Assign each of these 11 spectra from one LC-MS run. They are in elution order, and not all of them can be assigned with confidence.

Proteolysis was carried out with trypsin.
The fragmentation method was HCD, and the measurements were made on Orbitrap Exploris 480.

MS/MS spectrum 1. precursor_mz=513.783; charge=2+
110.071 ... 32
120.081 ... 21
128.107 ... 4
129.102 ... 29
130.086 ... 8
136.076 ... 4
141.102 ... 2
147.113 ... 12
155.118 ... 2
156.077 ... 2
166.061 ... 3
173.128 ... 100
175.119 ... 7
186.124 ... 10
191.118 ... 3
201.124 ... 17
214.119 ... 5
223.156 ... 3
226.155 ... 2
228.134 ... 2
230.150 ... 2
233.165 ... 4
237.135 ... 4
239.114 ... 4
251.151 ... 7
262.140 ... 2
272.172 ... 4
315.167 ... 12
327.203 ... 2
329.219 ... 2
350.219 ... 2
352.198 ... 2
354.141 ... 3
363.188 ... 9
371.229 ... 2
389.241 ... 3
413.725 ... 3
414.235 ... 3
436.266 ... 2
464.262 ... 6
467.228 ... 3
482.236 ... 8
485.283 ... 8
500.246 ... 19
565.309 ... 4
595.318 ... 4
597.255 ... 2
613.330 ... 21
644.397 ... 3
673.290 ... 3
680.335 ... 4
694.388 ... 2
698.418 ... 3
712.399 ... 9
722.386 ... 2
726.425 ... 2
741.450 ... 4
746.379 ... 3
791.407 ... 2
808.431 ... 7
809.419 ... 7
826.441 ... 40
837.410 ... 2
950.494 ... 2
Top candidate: SINVLHTDK
Posterior probability: 99%
PTMs: none
Theoretical neutral mass: 1025.5506 Da
Cleavages seen: 7 of 8
Explained peaks: y1 147.113, y2 262.140, y3 363.188, y4 500.246, y5 613.330, y6 712.399, y7 826.441, y7++ 413.725, b2 201.124, b3 315.167, b4 414.235, y1-H2O 129.102, y1-NH3 130.086, y4-H2O 482.236, y5-H2O 595.318, y6-H2O 694.388, y7-H2O 808.431, y7-NH3 809.419, a2 173.128, NV-CO internal 186.124, NV internal 214.119, LH-CO internal 223.156, IN internal 228.134, HT internal 239.114, LH internal 251.151, INV internal 327.203, VLH internal 350.219, LHT internal 352.198, HTD internal 354.141, NVLH internal 464.262, LHTD internal 467.228, immonium H 110.071

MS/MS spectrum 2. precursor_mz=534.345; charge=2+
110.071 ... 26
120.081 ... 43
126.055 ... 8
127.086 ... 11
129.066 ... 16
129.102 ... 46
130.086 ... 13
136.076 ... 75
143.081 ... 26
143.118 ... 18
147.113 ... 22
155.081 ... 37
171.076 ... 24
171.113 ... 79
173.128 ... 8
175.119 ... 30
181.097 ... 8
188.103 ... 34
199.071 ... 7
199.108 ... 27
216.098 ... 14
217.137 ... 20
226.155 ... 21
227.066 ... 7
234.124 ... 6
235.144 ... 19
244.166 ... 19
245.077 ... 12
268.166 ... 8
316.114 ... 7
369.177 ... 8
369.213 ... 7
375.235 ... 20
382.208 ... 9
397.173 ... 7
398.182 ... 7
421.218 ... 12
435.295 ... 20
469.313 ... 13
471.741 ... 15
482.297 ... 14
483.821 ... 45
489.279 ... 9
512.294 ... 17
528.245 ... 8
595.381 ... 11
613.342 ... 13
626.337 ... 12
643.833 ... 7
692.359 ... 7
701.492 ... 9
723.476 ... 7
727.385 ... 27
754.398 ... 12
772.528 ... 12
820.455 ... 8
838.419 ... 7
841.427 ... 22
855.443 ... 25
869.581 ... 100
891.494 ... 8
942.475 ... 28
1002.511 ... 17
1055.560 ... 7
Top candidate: TPPASILLKK
Posterior probability: 99%
PTMs: none
Theoretical neutral mass: 1066.6750 Da
Cleavages seen: 5 of 9
Explained peaks: y1 147.113, y6 701.492, y7 772.528, y8 869.581, y8++ 435.295, y9++ 483.821, b2 199.108, y1-H2O 129.102, y1-NH3 130.086, b2-H2O 181.097, a2 171.113, a3 268.166, PASI internal 369.213, PASIL internal 482.297, PASILL internal 595.381

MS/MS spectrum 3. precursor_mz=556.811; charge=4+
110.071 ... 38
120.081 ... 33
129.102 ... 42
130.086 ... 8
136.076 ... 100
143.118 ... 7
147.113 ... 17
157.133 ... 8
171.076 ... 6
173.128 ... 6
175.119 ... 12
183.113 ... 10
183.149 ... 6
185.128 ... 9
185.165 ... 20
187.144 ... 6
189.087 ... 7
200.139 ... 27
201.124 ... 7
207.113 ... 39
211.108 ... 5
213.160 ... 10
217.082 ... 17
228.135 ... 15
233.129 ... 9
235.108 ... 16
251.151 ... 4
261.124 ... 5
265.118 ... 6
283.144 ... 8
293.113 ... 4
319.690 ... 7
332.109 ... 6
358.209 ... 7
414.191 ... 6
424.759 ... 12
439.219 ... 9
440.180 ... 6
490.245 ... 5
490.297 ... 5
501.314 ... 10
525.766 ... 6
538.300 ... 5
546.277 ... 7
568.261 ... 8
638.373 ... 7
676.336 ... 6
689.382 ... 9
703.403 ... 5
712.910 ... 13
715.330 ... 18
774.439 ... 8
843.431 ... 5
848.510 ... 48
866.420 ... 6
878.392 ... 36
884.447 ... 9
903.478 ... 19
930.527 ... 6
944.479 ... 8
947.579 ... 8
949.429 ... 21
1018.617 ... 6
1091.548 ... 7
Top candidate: LNTDDIKPTAHAVPLHNVLR
Posterior probability: 90%
PTMs: none
Theoretical neutral mass: 2223.2124 Da
Cleavages seen: 8 of 19
Explained peaks: y1 175.119, y4 501.314, y5 638.373, y5++ 319.690, y7 848.510, y7++ 424.759, y8 947.579, y9 1018.617, y13++ 712.910, b2 228.135, b2-NH3 211.108, a2 200.139, TDD internal 332.109, immonium H 110.071
Probable second peptide in the scan: TDTPYFTDTHLTTR (3+, m/z 556.93): b2 217.082, y4 490.297, y7 843.431, y8 944.479, y9 1091.548

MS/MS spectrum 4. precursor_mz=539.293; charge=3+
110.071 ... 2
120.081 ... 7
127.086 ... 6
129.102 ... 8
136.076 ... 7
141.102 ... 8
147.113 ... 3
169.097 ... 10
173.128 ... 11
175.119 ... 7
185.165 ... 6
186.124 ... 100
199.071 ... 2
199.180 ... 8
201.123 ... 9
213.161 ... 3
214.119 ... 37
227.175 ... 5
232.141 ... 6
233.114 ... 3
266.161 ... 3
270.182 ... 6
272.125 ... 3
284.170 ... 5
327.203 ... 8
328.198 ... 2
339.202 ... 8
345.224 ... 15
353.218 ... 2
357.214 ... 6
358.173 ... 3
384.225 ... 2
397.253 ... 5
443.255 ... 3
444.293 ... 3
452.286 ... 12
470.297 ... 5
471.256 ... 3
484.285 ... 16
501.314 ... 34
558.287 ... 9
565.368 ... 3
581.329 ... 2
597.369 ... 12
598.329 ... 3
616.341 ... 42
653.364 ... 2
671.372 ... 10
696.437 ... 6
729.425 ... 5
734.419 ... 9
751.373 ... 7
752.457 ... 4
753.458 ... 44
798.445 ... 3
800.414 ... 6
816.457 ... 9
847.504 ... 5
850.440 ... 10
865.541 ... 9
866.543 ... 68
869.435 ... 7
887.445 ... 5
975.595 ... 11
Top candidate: KNDISIESLDGVIGR
Posterior probability: 99%
PTMs: none
Theoretical neutral mass: 1614.8577 Da
Cleavages seen: 12 of 14
Explained peaks: y1 175.119, y2 232.141, y3 345.224, y4 444.293, y5 501.314, y6 616.341, y7 729.425, y8 816.457, b3 358.173, b4 471.256, b5 558.287, b6 671.372, b7 800.414, b8 887.445, y3-NH3 328.198, y5-NH3 484.285, y6-H2O 598.329, y8-H2O 798.445, b6-H2O 653.364, b8-H2O 869.435, GVI internal 270.182, DGV internal 272.125, GVIG internal 327.203

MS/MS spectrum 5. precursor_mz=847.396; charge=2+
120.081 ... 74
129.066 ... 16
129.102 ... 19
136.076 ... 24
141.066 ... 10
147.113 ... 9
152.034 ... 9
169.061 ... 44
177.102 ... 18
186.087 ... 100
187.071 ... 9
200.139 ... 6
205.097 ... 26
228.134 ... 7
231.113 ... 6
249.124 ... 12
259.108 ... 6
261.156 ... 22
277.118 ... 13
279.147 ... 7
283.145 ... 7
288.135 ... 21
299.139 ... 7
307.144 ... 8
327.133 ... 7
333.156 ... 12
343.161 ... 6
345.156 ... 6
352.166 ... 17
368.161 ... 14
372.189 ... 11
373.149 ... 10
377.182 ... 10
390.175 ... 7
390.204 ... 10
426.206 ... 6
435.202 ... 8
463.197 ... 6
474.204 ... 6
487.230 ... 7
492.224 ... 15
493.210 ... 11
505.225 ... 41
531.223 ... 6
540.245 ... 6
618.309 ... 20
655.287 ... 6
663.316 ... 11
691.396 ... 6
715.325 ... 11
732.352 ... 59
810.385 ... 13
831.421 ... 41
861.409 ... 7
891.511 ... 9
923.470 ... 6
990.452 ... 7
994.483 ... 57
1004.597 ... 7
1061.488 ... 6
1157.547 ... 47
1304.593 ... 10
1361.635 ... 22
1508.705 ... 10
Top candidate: GQFGFYYVNIDENK
Posterior probability: 99%
PTMs: none
Theoretical neutral mass: 1692.7784 Da
Cleavages seen: 12 of 13
Explained peaks: y1 147.113, y2 261.156, y4 505.225, y5 618.309, y6 732.352, y7 831.421, y8 994.483, y9 1157.547, y11 1361.635, y12 1508.705, b2 186.087, b3 333.156, b4 390.175, b11 1304.593, y1-H2O 129.102, y3-H2O 372.189, y6-NH3 715.325, b2-NH3 169.061, b4-NH3 373.149, FG-CO internal 177.102, NI-CO internal 200.139, FG internal 205.097, NI internal 228.134, YY-CO internal 299.139, YY internal 327.133, NID internal 343.161, FGF internal 352.166, GFY internal 368.161, YVN internal 377.182, FYY internal 474.204, GFYY internal 531.223, YYVN internal 540.245, immonium F 120.081, immonium Y 136.076

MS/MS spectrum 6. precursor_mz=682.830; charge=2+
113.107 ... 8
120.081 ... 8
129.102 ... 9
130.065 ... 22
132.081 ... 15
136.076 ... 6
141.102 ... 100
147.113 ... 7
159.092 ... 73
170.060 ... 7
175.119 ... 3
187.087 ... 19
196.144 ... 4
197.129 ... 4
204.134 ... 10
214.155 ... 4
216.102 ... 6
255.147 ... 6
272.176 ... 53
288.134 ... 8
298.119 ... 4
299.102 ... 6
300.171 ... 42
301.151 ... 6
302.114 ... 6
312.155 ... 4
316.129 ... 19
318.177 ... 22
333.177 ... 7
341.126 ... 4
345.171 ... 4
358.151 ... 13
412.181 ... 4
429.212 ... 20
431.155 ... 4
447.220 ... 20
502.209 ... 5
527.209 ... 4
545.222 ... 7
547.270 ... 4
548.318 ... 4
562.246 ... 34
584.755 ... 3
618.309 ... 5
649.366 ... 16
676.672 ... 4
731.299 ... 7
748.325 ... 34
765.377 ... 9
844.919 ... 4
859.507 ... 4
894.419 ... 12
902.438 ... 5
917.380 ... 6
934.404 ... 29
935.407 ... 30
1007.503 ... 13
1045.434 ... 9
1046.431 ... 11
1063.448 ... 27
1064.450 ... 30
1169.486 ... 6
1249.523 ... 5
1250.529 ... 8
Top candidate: NGWLEFAVDGEK
Posterior probability: 99%
PTMs: none
Theoretical neutral mass: 1363.6408 Da
Cleavages seen: 7 of 11
Explained peaks: y1 147.113, y3 333.177, y5 547.270, y6 618.309, y7 765.377, y8 894.419, y9 1007.503, b3 358.151, y1-H2O 129.102, b3-NH3 341.126, immonium F 120.081, immonium W 159.092
Probable second peptide in the scan: IWEWWDENGK (2+, m/z 681.81): y2 204.134, b2 300.171, y3 318.177, b3 429.212, y4 447.220, y5 562.246, y6 748.325, y7 934.404, b7 1045.434, y8 1063.448, y9 1249.523

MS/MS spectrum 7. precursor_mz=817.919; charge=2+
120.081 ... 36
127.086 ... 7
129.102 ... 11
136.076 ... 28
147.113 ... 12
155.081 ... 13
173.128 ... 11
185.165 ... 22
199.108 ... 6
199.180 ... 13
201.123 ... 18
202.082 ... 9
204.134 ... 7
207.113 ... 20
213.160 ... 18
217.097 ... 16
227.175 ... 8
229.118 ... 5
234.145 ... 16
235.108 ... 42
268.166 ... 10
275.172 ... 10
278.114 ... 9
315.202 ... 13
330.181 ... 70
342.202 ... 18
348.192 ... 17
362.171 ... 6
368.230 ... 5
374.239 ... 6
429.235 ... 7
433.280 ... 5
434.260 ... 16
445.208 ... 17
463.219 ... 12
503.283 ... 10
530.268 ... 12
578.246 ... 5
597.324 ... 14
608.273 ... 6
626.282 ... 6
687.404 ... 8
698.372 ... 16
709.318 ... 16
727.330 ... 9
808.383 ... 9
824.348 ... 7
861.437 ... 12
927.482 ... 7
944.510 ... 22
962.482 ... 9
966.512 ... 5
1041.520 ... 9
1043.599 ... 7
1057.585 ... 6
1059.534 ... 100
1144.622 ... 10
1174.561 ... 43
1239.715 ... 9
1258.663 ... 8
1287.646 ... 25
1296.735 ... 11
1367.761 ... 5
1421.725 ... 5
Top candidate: FSILDPTYTYTVSK
Posterior probability: 99%
PTMs: none
Theoretical neutral mass: 1633.8239 Da
Cleavages seen: 11 of 13
Explained peaks: y1 147.113, y2 234.145, y4 434.260, y5 597.324, y6 698.372, y7 861.437, y8 962.482, y9 1059.534, y9++ 530.268, y10 1174.561, y11 1287.646, b2 235.108, b3 348.192, y1-H2O 129.102, y3-H2O 315.202, y9-H2O 1041.520, b2-H2O 217.097, b3-H2O 330.181, a2 207.113, SI-CO internal 173.128, PT internal 199.108, IL-CO internal 199.180, SI internal 201.123, IL internal 227.175, LD internal 229.118, ILD internal 342.202, PTY internal 362.171, SILD internal 429.235, PTYT internal 463.219, PTYTY internal 626.282, PTYTYT internal 727.330, immonium F 120.081, immonium Y 136.076
Probable second peptide in the scan: VLYNSIQEAIEVAGK (2+, m/z 817.44): y2 204.134, b2 213.160, y3 275.172, y4 374.239, y5 503.283, y7 687.404, y9 944.510, y10 1057.585, y11 1144.622, y12 1258.663, y13 1421.725

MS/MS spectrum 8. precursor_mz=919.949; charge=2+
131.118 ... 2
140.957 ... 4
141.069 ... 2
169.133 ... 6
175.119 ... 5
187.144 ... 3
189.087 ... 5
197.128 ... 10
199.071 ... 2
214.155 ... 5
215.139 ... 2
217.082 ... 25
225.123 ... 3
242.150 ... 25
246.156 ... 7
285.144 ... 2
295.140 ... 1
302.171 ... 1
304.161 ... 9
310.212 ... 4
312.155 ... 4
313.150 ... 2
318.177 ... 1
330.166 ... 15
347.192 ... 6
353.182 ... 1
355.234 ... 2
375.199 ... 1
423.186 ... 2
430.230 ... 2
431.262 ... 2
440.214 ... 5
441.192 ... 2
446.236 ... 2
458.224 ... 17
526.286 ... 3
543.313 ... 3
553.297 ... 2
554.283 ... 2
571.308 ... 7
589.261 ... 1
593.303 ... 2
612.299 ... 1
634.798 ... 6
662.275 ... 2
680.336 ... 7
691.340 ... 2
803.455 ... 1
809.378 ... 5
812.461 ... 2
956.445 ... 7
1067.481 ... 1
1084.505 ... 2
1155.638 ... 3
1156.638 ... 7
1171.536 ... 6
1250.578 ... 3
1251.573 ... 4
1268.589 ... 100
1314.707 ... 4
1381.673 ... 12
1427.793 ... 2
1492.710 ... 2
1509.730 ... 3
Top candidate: SEIQLPSQFESFAEAR
Posterior probability: 99%
PTMs: none
Theoretical neutral mass: 1837.8846 Da
Cleavages seen: 14 of 15
Explained peaks: y1 175.119, y2 246.156, y3 375.199, y4 446.236, y5 593.303, y6 680.336, y7 809.378, y8 956.445, y9 1084.505, y10 1171.536, y11 1268.589, y11++ 634.798, y12 1381.673, y12++ 691.340, y13 1509.730, b2 217.082, b3 330.166, b4 458.224, b5 571.308, y9-NH3 1067.481, y11-H2O 1250.578, y11-NH3 1251.573, y13-NH3 1492.710, b2-H2O 199.071, b3-H2O 312.155, b4-H2O 440.214, b5-H2O 553.297, b5-NH3 554.283, a2 189.087, a3 302.171, a4 430.230, a5 543.313, IQ-CO internal 214.155, IQ internal 242.150, PSQ-H2O internal 295.140, PSQ internal 313.150, IQL internal 355.234, PSQFE internal 589.261

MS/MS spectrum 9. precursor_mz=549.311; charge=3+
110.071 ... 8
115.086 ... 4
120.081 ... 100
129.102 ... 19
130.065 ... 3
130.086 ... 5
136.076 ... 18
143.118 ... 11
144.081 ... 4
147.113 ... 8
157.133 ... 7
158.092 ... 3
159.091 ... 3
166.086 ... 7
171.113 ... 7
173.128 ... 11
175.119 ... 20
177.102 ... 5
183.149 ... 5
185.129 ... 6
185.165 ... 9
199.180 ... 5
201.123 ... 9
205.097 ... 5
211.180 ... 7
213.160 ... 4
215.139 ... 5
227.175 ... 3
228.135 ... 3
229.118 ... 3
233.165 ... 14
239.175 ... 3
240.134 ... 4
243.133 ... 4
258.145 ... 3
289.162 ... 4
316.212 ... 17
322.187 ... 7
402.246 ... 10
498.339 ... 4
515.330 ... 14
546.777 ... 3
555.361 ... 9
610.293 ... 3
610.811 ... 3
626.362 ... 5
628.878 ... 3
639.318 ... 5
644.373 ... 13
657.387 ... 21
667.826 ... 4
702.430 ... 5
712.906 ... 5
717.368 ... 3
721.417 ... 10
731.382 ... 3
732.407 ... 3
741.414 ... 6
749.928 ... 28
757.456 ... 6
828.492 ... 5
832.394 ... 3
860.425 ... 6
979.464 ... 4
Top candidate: FGQGGLRDLFGPIIR
Posterior probability: 99%
PTMs: none
Theoretical neutral mass: 1644.9100 Da
Cleavages seen: 8 of 14
Explained peaks: y1 175.119, y4 498.339, y5 555.361, y6 702.430, y11++ 628.878, y12++ 657.387, y13++ 721.417, y14++ 749.928, b2 205.097, y1-NH3 158.092, y13-NH3++ 712.906, y14-NH3++ 741.414, a2 177.102, GL-CO internal 143.118, GL internal 171.113, II-CO internal 199.180, DL-CO internal 201.123, II internal 227.175, GGL internal 228.135, DL internal 229.118, immonium F 120.081

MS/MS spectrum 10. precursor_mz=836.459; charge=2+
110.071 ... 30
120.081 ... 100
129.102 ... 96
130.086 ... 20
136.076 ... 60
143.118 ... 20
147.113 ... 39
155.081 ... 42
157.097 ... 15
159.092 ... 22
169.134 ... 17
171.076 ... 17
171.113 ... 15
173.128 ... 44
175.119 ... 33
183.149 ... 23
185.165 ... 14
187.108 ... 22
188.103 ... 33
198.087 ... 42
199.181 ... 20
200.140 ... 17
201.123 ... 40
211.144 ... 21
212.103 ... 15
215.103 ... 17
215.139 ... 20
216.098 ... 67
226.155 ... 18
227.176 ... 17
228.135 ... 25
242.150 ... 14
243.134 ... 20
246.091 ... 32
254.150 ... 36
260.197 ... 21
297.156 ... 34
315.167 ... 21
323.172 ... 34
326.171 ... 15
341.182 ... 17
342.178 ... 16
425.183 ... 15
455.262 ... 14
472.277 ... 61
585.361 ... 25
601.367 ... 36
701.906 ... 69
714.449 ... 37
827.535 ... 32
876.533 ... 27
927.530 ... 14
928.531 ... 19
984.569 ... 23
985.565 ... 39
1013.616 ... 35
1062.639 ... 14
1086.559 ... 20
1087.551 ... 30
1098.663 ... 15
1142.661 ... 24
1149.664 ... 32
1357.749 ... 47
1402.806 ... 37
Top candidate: NTVSQEWLINNILK
Posterior probability: 99%
PTMs: none
Theoretical neutral mass: 1670.8992 Da
Cleavages seen: 9 of 13
Explained peaks: y1 147.113, y2 260.197, y5 601.367, y6 714.449, y7 827.535, y8 1013.616, y9 1142.661, y11 1357.749, b2 216.098, b3 315.167, y1-H2O 129.102, y1-NH3 130.086, b2-H2O 198.087, b3-H2O 297.156, a2 188.103, INN internal 342.178, LINN internal 455.262, immonium W 159.092

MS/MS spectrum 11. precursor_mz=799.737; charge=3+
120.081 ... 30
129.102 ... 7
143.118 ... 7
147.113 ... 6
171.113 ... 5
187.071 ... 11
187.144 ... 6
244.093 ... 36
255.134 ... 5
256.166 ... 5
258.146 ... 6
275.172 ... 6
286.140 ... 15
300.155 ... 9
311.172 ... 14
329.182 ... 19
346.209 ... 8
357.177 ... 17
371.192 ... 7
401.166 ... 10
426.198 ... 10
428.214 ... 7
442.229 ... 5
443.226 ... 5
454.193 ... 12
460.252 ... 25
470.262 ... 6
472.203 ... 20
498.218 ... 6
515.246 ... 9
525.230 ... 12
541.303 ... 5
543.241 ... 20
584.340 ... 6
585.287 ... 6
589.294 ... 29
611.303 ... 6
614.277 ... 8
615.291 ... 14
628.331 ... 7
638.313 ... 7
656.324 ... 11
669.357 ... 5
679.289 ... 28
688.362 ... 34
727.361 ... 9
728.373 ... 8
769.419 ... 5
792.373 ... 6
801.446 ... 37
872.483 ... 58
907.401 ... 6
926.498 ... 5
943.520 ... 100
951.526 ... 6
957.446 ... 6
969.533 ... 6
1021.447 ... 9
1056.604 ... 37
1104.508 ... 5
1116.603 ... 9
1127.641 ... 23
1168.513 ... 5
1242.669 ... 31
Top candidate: KDQLVANLSFLFNDLPMM[+15.9949]ER
Posterior probability: 50%
Could also be: KDQLVANLSFLFNDLPM[+15.9949]MER 40%
The peaks do not settle the modification site.
Explained peaks, assuming the first: y5 679.289, y6 792.373, y7 907.401, y8 1021.447, y9 1168.513, b5 584.340, b7 769.419, b9 969.533, b10 1116.603, y5-CH4SO 615.291, y6-CH4SO 728.373, y8-CH4SO 957.446, y9-CH4SO 1104.508, b9-H2O 951.526, immonium F 120.081
Probable second peptide in the scan: ADGLDALAALVENAQK (2+, m/z 799.92): y1 147.113, b2 187.071, b3 244.093, y2 275.172, y3 346.209, b4 357.177, y4 460.252, b5 472.203, b6 543.241, y5 589.294, b7 656.324, y6 688.362, b8 727.361, y7 801.446, y8 872.483, y9 943.520, y10 1056.604, y11 1127.641, y12 1242.669